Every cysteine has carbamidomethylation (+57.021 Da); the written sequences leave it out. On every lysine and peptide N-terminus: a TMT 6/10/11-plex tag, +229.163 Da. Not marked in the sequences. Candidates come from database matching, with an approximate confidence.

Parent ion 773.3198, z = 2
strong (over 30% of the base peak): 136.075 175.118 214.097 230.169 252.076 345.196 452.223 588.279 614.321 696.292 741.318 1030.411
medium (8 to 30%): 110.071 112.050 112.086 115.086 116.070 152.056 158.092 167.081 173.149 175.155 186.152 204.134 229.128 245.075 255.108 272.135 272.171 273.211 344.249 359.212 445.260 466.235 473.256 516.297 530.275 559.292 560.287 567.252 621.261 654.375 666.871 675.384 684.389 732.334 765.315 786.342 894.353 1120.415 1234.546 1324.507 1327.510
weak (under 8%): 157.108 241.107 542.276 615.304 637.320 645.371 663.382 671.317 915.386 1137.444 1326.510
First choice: DQDM[+15.9949]DEDYNR (0.99)
PTMs: oxidation on M4
Calculated monoisotopic mass: 1544.6252 Da
Intensity explained: 51%
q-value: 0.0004
Species: Homo sapiens
Measured neutral mass: 1544.625 Da
Annotated peaks:
mz,ion
175.12,y1
452.22,y3
230.17,cleaved tag
588.28,b3
1030.41,b7-CH4SO
741.32,p-CH4SO++
136.08,Y immonium
345.20,b1
696.29,y5
786.34,b5-CH4SO
112.09,R-NH3 immonium
894.35,y7-CH4SO
560.29,a3
158.09,y1-NH3
272.14,y2-NH3
473.26,b2
567.25,y4
445.26,a2
671.32,b4-CH4SO
157.11,y1-H2O
915.39,b6-CH4SO
1137.44,y9-CH4SO

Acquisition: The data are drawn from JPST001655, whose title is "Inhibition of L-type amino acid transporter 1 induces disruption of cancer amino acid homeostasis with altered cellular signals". This one is from Homo sapiens. Conditions of this sample: material: biliary tract cancer cells; strain: KKU-100; time: 15 min; extract: Fe(III)-IMAC phosphopeptide enrichment. Peptides were produced with trypsin as the protease. The peptides were measured on Q Exactive.